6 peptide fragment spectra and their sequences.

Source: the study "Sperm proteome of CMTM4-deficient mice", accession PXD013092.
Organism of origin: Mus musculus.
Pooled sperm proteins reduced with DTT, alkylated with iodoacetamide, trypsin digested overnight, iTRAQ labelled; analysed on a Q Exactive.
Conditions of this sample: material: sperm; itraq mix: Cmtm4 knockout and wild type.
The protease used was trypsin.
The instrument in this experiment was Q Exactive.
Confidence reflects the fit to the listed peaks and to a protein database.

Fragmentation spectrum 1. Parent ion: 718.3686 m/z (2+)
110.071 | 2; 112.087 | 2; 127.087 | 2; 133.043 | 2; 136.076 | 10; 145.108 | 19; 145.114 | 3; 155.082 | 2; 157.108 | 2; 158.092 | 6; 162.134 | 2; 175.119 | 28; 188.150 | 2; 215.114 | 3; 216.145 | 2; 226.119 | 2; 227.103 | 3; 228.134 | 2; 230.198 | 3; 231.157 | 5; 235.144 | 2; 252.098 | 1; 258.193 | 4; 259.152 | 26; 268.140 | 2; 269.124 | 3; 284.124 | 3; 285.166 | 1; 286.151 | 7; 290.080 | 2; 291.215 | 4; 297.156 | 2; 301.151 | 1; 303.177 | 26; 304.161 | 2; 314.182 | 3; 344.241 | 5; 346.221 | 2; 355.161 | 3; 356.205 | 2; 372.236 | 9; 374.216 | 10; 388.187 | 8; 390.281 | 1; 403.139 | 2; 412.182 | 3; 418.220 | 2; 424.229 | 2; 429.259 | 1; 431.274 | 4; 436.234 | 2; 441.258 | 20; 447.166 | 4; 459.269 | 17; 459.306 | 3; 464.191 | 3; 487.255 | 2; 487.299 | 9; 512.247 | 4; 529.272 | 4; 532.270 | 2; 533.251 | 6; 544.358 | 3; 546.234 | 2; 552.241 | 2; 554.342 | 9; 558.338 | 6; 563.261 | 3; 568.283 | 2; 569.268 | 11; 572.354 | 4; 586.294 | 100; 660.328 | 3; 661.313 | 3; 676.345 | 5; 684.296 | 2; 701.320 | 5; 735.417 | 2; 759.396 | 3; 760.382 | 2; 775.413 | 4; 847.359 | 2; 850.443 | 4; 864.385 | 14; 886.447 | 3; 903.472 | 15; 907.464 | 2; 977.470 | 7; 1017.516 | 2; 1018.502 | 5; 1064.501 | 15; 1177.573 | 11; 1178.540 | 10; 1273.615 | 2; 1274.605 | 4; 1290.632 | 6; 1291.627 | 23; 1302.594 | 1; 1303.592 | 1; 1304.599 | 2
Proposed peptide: [iTRAQ4plex]-NLSIYDGPEQR
Posterior probability: 99%
Error: +0.1 ppm
Explained intensity: 63%
Protein's organism: Mus musculus
Measured neutral mass: 1434.723 Da
Fragment ions: {"y(5)+": 586.294, "y(1)+": 175.119, "b(1)+": 259.152, "y(2)+": 303.177, "b(3)-H2O+": 441.258, "whole tag": 145.108, "b(3)+": 459.269, "y(9)+": 1064.501, "y(7)+": 864.385, "y(5)-NH3+": 569.268, "imm Y": 136.076, "b(4)-H2O+": 554.342, "b(2)+": 372.236, "y(8)+": 977.470, "y(2)-NH3+": 286.151, "y(1)-NH3+": 158.092, "y(6)+": 701.320, "a(1)+": 231.157, "a(2)+": 344.241, "b(4)+": 572.354, "b(6)+": 850.443, "y(4)-NH3+": 512.247, "a(3)+": 431.274, "y(4)+": 529.272, "a(4)+": 544.358, "internal GPE": 284.124, "internal PEQ": 355.161, "internal GPEQ": 412.182, "internal PE": 227.103, "imm R-NH3": 112.087, "y(6)-NH3+": 684.296, "y(7)-NH3+": 847.359, "b(7)+": 907.464, "internal GP-CO": 127.087, "y(1)-H2O+": 157.108, "internal GP": 155.082, "y(5)-H2O+": 568.283, "b(5)+": 735.417, "y(2)-H2O+": 285.166}

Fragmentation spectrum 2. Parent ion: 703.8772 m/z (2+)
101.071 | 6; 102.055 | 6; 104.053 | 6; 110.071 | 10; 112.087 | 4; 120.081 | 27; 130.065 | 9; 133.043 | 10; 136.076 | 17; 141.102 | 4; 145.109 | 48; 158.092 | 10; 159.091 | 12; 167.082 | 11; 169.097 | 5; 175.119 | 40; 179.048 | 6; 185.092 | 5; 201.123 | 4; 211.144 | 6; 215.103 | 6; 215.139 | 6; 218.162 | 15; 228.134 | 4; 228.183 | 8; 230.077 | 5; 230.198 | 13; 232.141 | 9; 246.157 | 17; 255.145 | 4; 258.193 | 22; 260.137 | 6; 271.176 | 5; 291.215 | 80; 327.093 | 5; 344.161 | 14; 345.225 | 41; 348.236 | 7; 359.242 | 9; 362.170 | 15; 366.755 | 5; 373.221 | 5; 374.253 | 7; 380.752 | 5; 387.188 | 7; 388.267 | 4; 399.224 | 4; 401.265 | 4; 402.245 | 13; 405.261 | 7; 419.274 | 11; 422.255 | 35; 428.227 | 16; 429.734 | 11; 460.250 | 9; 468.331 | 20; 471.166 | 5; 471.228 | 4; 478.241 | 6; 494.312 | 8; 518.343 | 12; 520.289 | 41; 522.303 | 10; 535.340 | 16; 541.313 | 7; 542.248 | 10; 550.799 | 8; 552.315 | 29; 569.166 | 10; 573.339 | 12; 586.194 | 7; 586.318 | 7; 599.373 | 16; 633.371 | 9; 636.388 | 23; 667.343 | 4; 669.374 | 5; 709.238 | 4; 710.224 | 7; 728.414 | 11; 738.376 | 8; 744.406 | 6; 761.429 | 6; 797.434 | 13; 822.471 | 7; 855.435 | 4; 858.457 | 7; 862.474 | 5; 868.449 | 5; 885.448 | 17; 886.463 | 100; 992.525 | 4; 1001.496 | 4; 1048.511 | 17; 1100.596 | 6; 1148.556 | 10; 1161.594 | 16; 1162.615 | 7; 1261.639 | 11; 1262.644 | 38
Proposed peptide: [iTRAQ4plex]-TLYFADTYLR
Posterior probability: 99%
Error: +2.5 ppm
Explained intensity: 25%
Protein's organism: Mus musculus
Measured neutral mass: 1405.740 Da
Fragment ions: {"whole tag": 145.109, "y(1)+": 175.119, "y(4)+": 552.315, "imm F": 120.081, "y(8)+": 1048.511, "imm Y": 136.076, "y(7)+": 885.448, "b(1)+": 246.157, "y(9)+": 1161.594, "a(1)+": 218.162, "b(3)+": 522.303, "y(1)-NH3+": 158.092, "b(2)+": 359.242, "a(3)+": 494.312, "y(6)+": 738.376, "y(2)-NH3+": 271.176, "b(4)+": 669.374, "y(5)+": 667.343, "b(6)+": 855.435, "imm R-NH3": 112.087}

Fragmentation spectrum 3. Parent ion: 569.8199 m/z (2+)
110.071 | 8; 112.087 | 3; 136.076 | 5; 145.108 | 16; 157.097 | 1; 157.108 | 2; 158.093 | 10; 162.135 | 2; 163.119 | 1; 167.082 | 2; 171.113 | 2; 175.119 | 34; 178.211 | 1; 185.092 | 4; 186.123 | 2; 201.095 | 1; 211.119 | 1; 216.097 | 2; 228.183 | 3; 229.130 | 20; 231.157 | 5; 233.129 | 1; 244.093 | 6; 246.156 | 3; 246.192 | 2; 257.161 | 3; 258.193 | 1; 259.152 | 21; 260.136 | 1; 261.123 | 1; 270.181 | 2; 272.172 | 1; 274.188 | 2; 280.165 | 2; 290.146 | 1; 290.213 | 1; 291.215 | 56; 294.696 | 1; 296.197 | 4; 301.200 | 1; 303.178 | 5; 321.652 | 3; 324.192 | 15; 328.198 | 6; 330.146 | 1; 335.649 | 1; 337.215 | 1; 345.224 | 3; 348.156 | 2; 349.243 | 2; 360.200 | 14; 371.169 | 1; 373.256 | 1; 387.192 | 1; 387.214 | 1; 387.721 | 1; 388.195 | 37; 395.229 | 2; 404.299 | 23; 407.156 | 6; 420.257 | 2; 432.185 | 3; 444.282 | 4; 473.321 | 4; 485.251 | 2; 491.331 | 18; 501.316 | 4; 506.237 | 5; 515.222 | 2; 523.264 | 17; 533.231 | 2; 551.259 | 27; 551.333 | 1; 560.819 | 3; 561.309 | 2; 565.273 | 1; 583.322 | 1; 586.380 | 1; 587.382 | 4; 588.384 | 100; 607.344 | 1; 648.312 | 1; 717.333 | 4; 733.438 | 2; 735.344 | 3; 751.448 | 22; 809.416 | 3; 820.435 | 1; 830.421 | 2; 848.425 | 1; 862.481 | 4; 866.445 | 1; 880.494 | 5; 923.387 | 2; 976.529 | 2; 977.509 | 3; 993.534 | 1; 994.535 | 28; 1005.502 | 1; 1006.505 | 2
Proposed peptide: [iTRAQ4plex]-NEYPSIK[iTRAQ4plex]
Posterior probability: 99%
Error: -1.9 ppm
Explained intensity: 63%
Protein's organism: Mus musculus
Measured neutral mass: 1137.625 Da
Fragment ions: {"y(4)+": 588.384, "y(1)+": 291.215, "b(2)+": 388.195, "b(3)+": 551.259, "y(2)+": 404.299, "y(5)+": 751.448, "b(1)+": 259.152, "y(3)+": 491.331, "a(3)+": 523.264, "whole tag": 145.108, "a(2)+": 360.200, "y(6)+": 880.494, "imm Y": 136.076, "a(1)+": 231.157, "y(6)-H2O+": 862.481, "y(3)-H2O+": 473.321, "internal PS": 185.092, "b(5)-H2O+": 717.333, "b(5)+": 735.344, "p-H2O++": 560.819, "y(1)-NH3+": 274.188, "internal YPS": 348.156, "internal PS-H2O": 167.082, "y(5)-H2O+": 733.438, "b(6)-H2O+": 830.421, "p-NH3++": 561.309, "internal YPS-H2O": 330.146, "b(6)+": 848.425, "b(4)+": 648.312, "y(4)++": 294.696, "b(2)-NH3+": 371.169, "internal PS-CO": 157.097, "a(6)+": 820.435, "internal YP-CO": 233.129, "internal YP": 261.123}

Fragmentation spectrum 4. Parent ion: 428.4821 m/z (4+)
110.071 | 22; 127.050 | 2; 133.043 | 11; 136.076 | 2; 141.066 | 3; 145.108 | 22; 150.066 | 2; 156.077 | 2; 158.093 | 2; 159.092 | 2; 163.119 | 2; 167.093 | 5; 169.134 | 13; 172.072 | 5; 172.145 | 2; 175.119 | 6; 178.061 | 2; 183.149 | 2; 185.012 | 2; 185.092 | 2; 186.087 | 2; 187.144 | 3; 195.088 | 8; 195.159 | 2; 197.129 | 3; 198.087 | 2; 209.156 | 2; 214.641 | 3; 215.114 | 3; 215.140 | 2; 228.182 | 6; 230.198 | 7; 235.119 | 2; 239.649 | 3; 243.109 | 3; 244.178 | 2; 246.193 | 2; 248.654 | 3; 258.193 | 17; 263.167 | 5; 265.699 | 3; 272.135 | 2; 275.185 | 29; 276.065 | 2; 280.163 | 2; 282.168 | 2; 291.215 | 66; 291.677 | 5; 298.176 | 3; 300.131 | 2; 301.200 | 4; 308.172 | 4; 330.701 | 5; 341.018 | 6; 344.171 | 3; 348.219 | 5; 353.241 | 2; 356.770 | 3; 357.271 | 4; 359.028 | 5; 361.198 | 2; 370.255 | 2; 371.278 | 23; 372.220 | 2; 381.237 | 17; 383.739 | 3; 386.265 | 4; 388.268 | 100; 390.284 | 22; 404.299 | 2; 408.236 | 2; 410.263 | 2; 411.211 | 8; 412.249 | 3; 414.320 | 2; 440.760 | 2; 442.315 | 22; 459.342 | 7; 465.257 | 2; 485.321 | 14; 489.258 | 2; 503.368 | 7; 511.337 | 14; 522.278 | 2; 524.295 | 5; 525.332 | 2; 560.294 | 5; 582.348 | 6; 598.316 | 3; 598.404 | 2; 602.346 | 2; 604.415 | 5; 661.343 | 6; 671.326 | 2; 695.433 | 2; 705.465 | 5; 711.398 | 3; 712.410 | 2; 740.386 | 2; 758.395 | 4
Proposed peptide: [iTRAQ4plex]-IIAC[Carbamidomethyl]DGGGGALGHPK[iTRAQ4plex]
Posterior probability: 90%
Error: -7.8 ppm
Explained intensity: 54%
Protein's organism: Mus musculus
Measured neutral mass: 1709.899 Da
Fragment ions: {"y(2)+": 388.268, "y(1)+": 291.215, "b(2)+": 371.278, "whole tag": 145.108, "b(3)+": 442.315, "imm H": 110.071, "b(1)+": 258.193, "imm C(cam)": 133.043, "internal GH": 195.088, "a(1)+": 230.198, "y(4)+": 582.348, "y(5)++": 348.219, "y(3)++": 263.167, "internal GH-CO": 167.093, "internal GGG": 172.072, "y(4)++": 291.677, "internal LGH": 308.172, "y(7)++": 412.249, "internal GGGA": 243.109, "y(6)++": 383.739, "internal GGA": 186.087, "y(8)++": 440.760, "y(5)+": 695.433, "y(2)-H2O+": 370.255, "internal HP": 235.119, "y(3)+": 525.332, "b(4)+": 602.346, "a(3)+": 414.320, "internal C[Carbamidomethyl]D": 276.065}

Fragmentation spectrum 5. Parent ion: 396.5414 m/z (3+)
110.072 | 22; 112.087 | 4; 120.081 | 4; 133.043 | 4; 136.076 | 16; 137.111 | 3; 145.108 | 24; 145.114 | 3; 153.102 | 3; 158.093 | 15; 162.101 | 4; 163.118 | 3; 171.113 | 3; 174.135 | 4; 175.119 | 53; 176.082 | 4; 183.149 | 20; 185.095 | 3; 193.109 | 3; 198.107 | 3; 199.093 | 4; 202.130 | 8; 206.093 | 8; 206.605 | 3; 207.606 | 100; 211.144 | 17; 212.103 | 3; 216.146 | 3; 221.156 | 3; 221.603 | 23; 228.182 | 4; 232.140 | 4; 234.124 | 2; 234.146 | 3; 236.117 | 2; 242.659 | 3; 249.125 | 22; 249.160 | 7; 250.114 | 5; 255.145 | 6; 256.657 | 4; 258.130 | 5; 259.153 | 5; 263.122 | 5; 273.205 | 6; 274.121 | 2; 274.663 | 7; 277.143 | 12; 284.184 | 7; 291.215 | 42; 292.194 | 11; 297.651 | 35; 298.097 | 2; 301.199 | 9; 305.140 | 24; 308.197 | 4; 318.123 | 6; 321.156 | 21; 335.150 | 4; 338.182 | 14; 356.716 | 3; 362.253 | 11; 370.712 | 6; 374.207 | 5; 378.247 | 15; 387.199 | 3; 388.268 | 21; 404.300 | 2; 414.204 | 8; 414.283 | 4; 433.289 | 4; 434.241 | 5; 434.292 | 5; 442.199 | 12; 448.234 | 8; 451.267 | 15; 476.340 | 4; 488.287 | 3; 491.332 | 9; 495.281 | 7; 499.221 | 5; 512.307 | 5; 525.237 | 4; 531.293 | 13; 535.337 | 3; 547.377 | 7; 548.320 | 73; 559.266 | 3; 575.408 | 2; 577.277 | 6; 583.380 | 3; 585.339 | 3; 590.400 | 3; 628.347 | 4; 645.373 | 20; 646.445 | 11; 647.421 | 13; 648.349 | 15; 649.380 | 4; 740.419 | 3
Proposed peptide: [iTRAQ4plex]-C[Carbamidomethyl]HTPPLYR
Posterior probability: 99%
Error: -1.3 ppm
Explained intensity: 41%
Protein's organism: Mus musculus
Measured neutral mass: 1186.602 Da
Fragment ions: {"y(4)+": 548.320, "y(1)+": 175.119, "whole tag": 145.108, "b(1)+": 305.140, "b(2)++": 221.603, "imm H": 110.072, "y(2)-NH3+": 321.156, "y(5)+": 645.373, "imm Y": 136.076, "y(3)+": 451.267, "y(1)-NH3+": 158.093, "y(2)+": 338.182, "y(4)-NH3+": 531.293, "a(1)+": 277.143, "b(2)+": 442.199, "a(2)+": 414.204, "y(4)++": 274.663, "y(3)-NH3+": 434.241, "b(3)-H2O++": 263.122, "internal PLY": 374.207, "b(3)-H2O+": 525.237, "imm C(cam)": 133.043, "imm R-NH3": 112.087, "internal PPL": 308.197, "y(5)-NH3+": 628.347}

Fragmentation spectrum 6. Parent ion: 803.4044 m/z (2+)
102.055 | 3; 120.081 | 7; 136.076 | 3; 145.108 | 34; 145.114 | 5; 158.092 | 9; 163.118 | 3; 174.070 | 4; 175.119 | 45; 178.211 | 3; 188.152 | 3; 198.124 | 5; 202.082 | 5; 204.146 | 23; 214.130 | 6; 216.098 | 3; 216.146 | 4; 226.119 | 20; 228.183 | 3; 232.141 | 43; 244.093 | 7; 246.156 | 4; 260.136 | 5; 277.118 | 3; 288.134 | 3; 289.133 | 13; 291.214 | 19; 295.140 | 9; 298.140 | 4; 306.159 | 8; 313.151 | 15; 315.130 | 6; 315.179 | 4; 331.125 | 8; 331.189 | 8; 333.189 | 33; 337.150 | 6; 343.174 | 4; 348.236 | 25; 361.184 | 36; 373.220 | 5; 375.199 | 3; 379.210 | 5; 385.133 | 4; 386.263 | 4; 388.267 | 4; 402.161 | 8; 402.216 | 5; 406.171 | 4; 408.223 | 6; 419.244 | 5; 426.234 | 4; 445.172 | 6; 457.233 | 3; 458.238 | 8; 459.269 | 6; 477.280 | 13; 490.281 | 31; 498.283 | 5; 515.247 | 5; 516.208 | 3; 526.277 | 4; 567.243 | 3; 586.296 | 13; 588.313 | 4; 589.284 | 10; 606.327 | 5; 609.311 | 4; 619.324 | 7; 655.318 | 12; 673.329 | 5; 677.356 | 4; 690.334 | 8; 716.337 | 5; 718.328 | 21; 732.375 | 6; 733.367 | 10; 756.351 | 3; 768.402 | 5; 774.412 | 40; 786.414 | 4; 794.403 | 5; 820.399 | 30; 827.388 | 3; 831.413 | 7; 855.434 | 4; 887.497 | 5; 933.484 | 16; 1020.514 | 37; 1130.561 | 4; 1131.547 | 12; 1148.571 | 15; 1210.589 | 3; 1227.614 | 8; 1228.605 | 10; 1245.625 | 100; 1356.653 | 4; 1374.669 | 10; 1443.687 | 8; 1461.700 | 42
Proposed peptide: [iTRAQ4plex]-SEPQSLSNEALMR
Posterior probability: 99%
Error: -0.5 ppm
Explained intensity: 65%
Protein's organism: Mus musculus
Measured neutral mass: 1604.794 Da
Fragment ions: {"y(11)+": 1245.625, "y(1)+": 175.119, "b(1)+": 232.141, "y(9)+": 1020.514, "b(2)+": 361.184, "whole tag": 145.108, "a(2)+": 333.189, "y(4)+": 490.281, "y(7)+": 820.399, "a(1)+": 204.146, "internal PQ": 226.119, "y(8)+": 933.484, "y(10)+": 1148.571, "internal PQS": 313.151, "b(4)+": 586.296, "y(2)-NH3+": 289.133, "b(5)-H2O+": 655.318, "y(10)-NH3+": 1131.547, "y(12)+": 1374.669, "y(6)+": 733.367, "y(11)-NH3+": 1228.605, "internal PQS-H2O": 295.140, "y(1)-NH3+": 158.092, "internal SNEA": 402.161, "y(2)+": 306.159, "y(11)-H2O+": 1227.614, "internal SNE": 331.125, "b(3)+": 458.238, "internal NE": 244.093, "y(5)+": 619.324, "internal NEA": 315.130, "b(5)+": 673.329, "y(3)+": 419.244, "y(3)-NH3+": 402.216, "y(6)-NH3+": 716.337, "internal PQ-CO": 198.124, "b(6)-H2O+": 768.402, "internal SN": 202.082, "p-H2O++": 794.403, "b(7)-H2O+": 855.434, "b(6)+": 786.414, "b(2)-H2O+": 343.174, "y(12)-H2O+": 1356.653, "internal PQSL": 426.234, "y(10)-H2O+": 1130.561, "imm E": 102.055, "internal QS": 216.098}